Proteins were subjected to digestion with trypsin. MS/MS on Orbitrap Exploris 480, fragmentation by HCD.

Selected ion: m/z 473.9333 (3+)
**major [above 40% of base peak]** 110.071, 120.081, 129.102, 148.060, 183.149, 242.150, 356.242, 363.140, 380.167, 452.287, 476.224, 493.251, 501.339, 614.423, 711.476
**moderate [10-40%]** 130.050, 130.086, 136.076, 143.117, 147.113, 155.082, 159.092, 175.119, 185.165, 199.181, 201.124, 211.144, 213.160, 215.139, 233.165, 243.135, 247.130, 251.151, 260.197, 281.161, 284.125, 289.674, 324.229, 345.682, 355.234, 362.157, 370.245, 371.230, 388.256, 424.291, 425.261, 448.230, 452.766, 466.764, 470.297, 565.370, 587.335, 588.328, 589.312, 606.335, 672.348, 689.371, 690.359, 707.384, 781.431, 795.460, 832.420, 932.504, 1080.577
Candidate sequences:
- KLLDIPDHLQVE - 0.90
Formula: C64H106N16O20 | Calculated monoisotopic mass: 1418.7769 Da | Cleavages seen: 5 of 11 | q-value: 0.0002 | Observed mass: 1418.778 Da | Order taken from the database: K1-D4, I5-D7, L9-Q10
Peak assignments: 110.071 immonium H, 130.050 y1-H2O, 148.060 y1, 247.130 y2, 452.287 b4-H2O, 466.764 b8++, 470.297 b4, 565.370 b5-H2O, 587.335 b10++, 795.460 b7